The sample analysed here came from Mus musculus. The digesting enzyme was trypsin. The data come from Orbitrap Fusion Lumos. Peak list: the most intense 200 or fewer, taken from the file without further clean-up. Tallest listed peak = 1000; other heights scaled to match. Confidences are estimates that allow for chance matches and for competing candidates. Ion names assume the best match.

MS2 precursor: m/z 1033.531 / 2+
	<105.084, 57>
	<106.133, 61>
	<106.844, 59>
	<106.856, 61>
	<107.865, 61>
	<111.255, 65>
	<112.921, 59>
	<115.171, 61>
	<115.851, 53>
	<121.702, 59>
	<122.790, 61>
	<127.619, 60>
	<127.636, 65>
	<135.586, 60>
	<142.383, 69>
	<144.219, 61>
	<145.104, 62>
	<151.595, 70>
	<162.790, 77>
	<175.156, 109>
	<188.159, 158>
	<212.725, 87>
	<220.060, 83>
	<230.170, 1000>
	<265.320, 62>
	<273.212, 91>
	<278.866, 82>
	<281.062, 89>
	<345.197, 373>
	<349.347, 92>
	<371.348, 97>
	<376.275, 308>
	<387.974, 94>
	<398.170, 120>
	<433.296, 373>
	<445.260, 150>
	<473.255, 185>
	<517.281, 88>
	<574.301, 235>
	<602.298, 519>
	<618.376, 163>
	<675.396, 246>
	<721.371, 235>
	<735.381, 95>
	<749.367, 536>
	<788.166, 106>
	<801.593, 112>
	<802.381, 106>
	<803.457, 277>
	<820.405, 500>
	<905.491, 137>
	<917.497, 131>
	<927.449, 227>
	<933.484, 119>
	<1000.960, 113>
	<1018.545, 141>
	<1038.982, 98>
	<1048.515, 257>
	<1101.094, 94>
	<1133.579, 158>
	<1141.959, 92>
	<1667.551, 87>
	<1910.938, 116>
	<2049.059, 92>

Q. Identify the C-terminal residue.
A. K (lysine).

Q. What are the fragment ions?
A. 376.28 y1, 433.30 y2, 618.38 y4, 675.40 y5, 803.46 y7, 917.50 y8, 1018.55 y9, 1133.58 y10, 345.20 b1, 473.26 b2, 602.30 b3, 749.37 b4, 820.41 b5, 933.48 b6, 1048.52 b7, 445.26 a2, 574.30 a3, 721.37 a4, 905.49 a6, 230.17 whole tag

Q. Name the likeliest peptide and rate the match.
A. (tmt)-DQEFAIDTNGAGGQGK(tmt), 0.99

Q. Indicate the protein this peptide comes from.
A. Filamin-B (Flnb, Q80X90), residues 961 to 976.

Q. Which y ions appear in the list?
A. y1, y2, y4, y5, y7, y8, y9 and y10.

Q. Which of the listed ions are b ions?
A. b1, b2, b3, b4, b5, b6 and b7.